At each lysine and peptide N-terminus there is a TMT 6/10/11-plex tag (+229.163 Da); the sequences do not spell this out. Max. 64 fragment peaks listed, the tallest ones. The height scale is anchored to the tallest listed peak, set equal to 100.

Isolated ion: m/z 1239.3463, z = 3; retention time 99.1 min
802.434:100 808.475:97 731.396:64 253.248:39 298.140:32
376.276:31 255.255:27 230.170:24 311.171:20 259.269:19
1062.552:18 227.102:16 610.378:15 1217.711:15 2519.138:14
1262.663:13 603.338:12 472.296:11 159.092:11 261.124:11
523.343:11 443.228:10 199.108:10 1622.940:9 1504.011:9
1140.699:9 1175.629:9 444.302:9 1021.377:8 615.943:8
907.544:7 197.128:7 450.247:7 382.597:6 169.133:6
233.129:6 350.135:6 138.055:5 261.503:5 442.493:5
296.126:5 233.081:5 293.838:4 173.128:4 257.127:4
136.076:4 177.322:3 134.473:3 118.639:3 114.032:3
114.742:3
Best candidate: LEMQAPYISIWPEALSIQAQPVNVPTSFK - 0.90
Modified residues: only the fixed ones | Formula: C167[13C]8H273N37[15N]2O47S | Calculated mass: 3715.0101 Da | Error: +1.9 ppm | Explained intensity: 71% | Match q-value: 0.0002 | Organism: Pisum sativum | Stretches of unproven order: L1-E2, P6-Y7, I10-Q20, P21-N23, P25-T26
Fragment ions: imm. Y at 136.076, imm. W at 159.092, internal-PV-CO at 169.133, internal-PV at 197.128, internal-PT at 199.108, internal-PE at 227.102, cleaved tag at 230.170, internal-PY-CO at 233.129, internal-PY at 261.124, internal-PEA at 298.140, internal-PVN at 311.171, y1 at 376.276, a2 at 444.302, b2 at 472.296, y2 at 523.343, b3 at 603.338, y3 at 610.378, b4 at 731.396, b5 at 802.434, y5 at 808.475, y6 at 907.544, b7 at 1062.552, b8 at 1175.629, y9 at 1217.711, b9 at 1262.663

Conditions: The sample was taken from Lathyrus oleraceus subsp. oleraceus. Experimental condition: material: seed protein isolate. The digesting enzyme was trypsin. What were the spectra measured on? Q Exactive.